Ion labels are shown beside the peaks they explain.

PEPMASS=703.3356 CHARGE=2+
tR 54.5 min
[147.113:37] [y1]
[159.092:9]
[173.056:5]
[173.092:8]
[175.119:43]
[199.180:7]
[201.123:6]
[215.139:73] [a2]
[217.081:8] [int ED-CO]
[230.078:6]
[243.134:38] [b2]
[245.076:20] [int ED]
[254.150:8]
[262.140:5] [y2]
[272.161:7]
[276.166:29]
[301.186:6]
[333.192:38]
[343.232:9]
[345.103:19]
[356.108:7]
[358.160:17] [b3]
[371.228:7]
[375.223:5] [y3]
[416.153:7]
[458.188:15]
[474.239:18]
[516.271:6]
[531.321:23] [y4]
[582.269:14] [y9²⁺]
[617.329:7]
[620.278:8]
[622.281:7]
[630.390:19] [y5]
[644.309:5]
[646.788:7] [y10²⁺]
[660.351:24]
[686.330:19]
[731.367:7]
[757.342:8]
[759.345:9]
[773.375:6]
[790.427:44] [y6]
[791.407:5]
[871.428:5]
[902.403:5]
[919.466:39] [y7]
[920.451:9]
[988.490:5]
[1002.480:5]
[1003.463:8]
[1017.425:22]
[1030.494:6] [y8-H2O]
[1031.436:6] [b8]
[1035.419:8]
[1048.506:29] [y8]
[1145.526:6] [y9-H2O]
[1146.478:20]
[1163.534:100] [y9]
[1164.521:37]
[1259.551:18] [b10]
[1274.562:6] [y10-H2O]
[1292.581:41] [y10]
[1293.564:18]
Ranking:
* IEDEEC(+57.02)VRLDK (confidence 0.99)
Intensity explained: 53% | Bonds covered: 10 of 10 | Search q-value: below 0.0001 | From protein: Parafibromin (CDC73, Q6P1J9) | Measured neutral mass: 1404.657 Da

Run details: The material is from Homo sapiens. The sample: material: primary meningeal cells; extract: tryptic digest, total proteome. Proteolytic enzyme: trypsin. Spectra were acquired on Q Exactive HF.